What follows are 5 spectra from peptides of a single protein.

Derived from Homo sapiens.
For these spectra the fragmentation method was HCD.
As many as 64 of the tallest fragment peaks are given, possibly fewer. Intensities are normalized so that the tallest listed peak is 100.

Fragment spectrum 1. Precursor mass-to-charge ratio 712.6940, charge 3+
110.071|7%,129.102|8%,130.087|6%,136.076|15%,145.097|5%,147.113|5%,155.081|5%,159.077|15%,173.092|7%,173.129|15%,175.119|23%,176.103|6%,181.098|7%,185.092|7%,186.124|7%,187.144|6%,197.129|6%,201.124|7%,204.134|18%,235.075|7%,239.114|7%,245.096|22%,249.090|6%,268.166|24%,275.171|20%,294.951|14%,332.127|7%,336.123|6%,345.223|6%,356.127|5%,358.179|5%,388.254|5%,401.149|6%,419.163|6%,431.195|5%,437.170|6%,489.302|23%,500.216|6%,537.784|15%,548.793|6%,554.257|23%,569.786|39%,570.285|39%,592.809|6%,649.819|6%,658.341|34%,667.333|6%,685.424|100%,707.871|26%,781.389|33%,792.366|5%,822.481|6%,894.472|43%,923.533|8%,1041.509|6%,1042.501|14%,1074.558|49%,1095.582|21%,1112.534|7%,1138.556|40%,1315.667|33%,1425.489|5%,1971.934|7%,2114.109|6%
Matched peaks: 147.113 y1 +K; 204.134 y2 +G; 275.171 y3 +A; 388.254 y4 +L; 489.302 y5 +T; 685.424 y7 +PV; 822.481 y8 +H; 923.533 y9 +T; 1095.582 y11 +GD; 1315.667 y13 +GY; 658.341 y13++; 707.871 y14++ +V; 173.092 b2 +AT; 129.102 y1-H2O; 130.087 y1-NH3; 186.124 y2-H2O; 649.819 y13-NH3++; 155.081 b2-H2O; 268.166 b3-H2O; 1971.934 b20-H2O; 145.097 a2; 173.129 int IS-CO; 197.129 int PV; 201.124 int IS; 235.075 int SM(ox); 239.114 int TH; 249.090 int M(ox)T; 336.123 int SM(ox)T; 437.170 int SM(ox)TT; 110.071 H immonium; 136.076 Y immonium
Match: ATISM(ox)TTVGYGDTHPVTLAGK
Chance of being right: 99%
Other contenders: -

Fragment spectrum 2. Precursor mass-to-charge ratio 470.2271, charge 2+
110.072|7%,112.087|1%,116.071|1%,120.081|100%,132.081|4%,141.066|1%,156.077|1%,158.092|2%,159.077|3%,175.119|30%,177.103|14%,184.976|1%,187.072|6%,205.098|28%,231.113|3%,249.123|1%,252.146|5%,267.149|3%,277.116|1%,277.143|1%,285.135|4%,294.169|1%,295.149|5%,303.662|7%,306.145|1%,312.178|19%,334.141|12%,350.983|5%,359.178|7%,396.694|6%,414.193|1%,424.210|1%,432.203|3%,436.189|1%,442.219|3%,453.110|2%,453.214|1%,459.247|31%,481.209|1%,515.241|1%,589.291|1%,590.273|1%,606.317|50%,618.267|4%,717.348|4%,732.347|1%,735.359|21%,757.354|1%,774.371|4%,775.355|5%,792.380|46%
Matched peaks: 175.119 y1 +R; 312.178 y2 +H; 459.247 y3 +F; 606.317 y4 +F; 303.662 y4++; 735.359 y5 +E; 792.380 y6 +G; 396.694 y6++; 205.098 b2 +FG; 334.141 b3 +E; 481.209 b4 +F; 158.092 y1-NH3; 294.169 y2-H2O; 295.149 y2-NH3; 442.219 y3-NH3; 589.291 y4-NH3; 717.348 y5-H2O; 359.178 y5-H2O++; 774.371 y6-H2O; 775.355 y6-NH3; 177.103 a2; 306.145 a3; 453.214 a4; 159.077 int GE-CO; 187.072 int GE; 285.135 int FH; 432.203 int FFH; 110.072 H immonium; 112.087 R-NH3 immonium; 120.081 F immonium
Match: FGEFFHR
Chance of being right: 99%
Other contenders: -

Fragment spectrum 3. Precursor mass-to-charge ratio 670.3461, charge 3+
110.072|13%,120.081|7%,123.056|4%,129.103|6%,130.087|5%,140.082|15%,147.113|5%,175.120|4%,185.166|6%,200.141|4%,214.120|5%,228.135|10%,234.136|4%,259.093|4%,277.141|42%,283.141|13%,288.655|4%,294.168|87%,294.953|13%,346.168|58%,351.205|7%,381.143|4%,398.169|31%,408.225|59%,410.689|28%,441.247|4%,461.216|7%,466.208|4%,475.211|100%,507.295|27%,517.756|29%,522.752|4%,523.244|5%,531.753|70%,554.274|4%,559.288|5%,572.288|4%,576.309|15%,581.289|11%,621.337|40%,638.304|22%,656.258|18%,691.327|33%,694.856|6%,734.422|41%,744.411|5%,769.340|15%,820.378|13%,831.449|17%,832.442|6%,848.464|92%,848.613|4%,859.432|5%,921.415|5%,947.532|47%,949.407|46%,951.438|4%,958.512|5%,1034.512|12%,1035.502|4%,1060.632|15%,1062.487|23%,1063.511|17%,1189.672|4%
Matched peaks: 147.113 y1 +K; 351.205 y3 +GF; 408.225 y4 +G; 507.295 y5 +V; 621.337 y6 +N; 734.422 y7 +L; 848.464 y8 +N; 947.532 y9 +V; 1060.632 y10 +L; 1189.672 y11 +E; 294.168 b2 +HR; 576.309 b5 +PGQ; 288.655 b5++; 691.327 b6 +D; 346.168 b6++; 820.378 b7 +E; 410.689 b7++; 949.407 b8 +E; 475.211 b8++; 1062.487 b9 +L; 531.753 b9++; 581.289 b10++ +V; 638.304 b11++ +N; 694.856 b12++ +L; 129.103 y1-H2O; 130.087 y1-NH3; 831.449 y8-NH3; 277.141 b2-NH3; 466.208 b8-H2O++; 522.752 b9-H2O++; 523.244 b9-NH3++; 572.288 b10-H2O++; 921.415 a8; 200.141 int NL-CO; 214.120 int VN; 228.135 int NL; 259.093 int EE; 283.141 int PGQ; 398.169 int PGQD; 441.247 int VNLN; 656.258 int PGQDEE; 110.072 H immonium; 120.081 F immonium
Match: HRPGQDEELVNLNVGGFK
Chance of being right: 99%
Other contenders: -

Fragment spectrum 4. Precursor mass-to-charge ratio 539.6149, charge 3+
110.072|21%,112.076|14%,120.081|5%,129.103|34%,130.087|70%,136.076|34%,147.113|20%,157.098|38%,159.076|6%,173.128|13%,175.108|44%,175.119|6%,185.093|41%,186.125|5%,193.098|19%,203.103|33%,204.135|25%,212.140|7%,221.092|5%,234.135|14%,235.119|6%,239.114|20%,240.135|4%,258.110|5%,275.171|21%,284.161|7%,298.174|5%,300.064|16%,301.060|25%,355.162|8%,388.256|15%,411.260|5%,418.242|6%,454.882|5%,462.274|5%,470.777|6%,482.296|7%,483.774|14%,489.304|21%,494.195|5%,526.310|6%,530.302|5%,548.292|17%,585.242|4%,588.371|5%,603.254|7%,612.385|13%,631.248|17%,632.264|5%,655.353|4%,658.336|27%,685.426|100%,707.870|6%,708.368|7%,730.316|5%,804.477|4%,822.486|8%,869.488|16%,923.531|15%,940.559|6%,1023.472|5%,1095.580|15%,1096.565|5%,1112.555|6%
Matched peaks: 147.113 y1 +K; 204.135 y2 +G; 275.171 y3 +A; 388.256 y4 +L; 489.304 y5 +T; 588.371 y6 +V; 685.426 y7 +P; 822.486 y8 +H; 923.531 y9 +T; 462.274 y9++; 1095.580 y11 +GD; 548.292 y11++; 658.336 y13++ +GY; 707.870 y14++ +V; 203.103 b2 +TT; 129.103 y1-H2O; 130.087 y1-NH3; 186.125 y2-H2O; 804.477 y8-H2O; 185.093 b2-H2O; 284.161 b3-H2O; 175.108 a2; 157.098 int VG; 193.098 int GY-CO; 221.092 int GY; 235.119 int HP; 239.114 int TH; 298.174 int PVT; 411.260 int PVTL; 482.296 int PVTLA; 110.072 H immonium; 136.076 Y immonium; 708.368 y14++ 13C
Match: TTVGYGDTHPVTLAGK
Chance of being right: 99%
Other contenders: -

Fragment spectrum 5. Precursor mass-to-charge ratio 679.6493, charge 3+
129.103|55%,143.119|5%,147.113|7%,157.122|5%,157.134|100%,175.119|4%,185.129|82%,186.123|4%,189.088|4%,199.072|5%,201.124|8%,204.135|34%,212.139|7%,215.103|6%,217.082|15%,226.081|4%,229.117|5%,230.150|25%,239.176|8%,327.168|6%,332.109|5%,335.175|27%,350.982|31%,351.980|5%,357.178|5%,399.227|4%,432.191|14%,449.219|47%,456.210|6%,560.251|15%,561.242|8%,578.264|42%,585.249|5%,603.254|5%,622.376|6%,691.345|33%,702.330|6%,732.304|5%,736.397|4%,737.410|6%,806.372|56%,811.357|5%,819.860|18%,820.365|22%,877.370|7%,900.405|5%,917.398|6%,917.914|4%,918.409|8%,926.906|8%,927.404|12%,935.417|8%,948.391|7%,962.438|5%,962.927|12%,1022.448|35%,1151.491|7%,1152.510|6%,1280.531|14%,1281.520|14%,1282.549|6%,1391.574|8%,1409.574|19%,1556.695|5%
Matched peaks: 147.113 y1 +K; 204.135 y2 +G; 335.175 y3 +M; 449.219 y4 +N; 578.264 y5 +E; 691.345 y6 +I; 806.372 y7 +D; 935.417 y8 +E; 1022.448 y9 +S; 1151.491 y10 +E; 1280.531 y11 +E; 1409.574 y12 +E; 819.860 y14++ +TK; 877.370 y15++ +D; 585.249 y15+++; 926.906 y16++ +V; 962.438 y17++ +A; 185.129 b2 +LA; 399.227 b4 +VD; 129.103 y1-H2O; 186.123 y2-H2O; 432.191 y4-NH3; 560.251 y5-H2O; 1391.574 y12-H2O; 811.357 y14-NH3++; 917.914 y16-H2O++; 157.134 a2; 189.088 int DT-CO; 199.072 int DT-H2O; 201.124 int DI-CO; 212.139 int TK-H2O; 215.103 int VD; 217.082 int DT; 229.117 int DI; 230.150 int TK; 332.109 int SED; 357.178 int IEN; 820.365 y14++ 13C; 918.409 y16-H2O++ 13C; 927.404 y16++ 13C
Match: LAVDTKEEESEDIENMGK
Chance of being right: 99%
Other contenders: -

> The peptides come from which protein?
Delayed-rectifier potassium channel regulatory subunit KCNS3 (KCNS3, Q9BQ31).

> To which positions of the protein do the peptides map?
FGEFFHR (3-9), HRPGQDEELVNLNVGGFK (8-25), LAVDTKEEESEDIENMGK (270-287), ATISMTTVGYGDTHPVTLAGK (364-384), TTVGYGDTHPVTLAGK (369-384).

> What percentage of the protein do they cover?
Of 491 residues, they cover 62 (13%).